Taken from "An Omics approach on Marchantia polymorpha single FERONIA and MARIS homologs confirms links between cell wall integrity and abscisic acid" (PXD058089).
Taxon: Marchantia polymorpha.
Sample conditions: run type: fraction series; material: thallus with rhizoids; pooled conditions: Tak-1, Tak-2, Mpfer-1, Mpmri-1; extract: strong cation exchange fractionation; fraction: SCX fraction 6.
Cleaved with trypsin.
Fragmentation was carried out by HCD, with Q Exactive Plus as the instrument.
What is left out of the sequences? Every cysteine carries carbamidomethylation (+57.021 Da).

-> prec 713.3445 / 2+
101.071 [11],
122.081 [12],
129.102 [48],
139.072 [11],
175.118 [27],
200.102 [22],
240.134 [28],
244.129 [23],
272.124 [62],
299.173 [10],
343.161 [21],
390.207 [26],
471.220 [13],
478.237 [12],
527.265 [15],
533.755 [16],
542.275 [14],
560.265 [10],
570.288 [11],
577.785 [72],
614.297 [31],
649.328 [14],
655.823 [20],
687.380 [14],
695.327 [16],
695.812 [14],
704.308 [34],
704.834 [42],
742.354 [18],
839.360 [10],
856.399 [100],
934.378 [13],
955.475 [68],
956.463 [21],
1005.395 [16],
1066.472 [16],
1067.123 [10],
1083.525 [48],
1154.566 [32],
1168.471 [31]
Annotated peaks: immonium Q 101.071, y1 175.118, internal-AQ 200.102, a3 244.129, b3 272.124, internal-VAQ 299.173, b4 343.161, y3 390.207, b5 471.220, y8(2+) 478.237, y4 527.265, y9-17(2+) 533.755, y9(2+) 542.275, b6 570.288, y10(2+) 577.785, y5 614.297, y12(2+) 655.823, prec-17(2+) 704.834, y6 742.354, y7-17 839.360, y7 856.399, y8 955.475, y9 1083.525, y10 1154.566
Putative peptide: DGVAQVNQSHSQR
Est. probability: 0.99
PTMs: none
Theoretical neutral mass: 1424.6757 Da
Error: -0.8 ppm
Explained intensity: 70%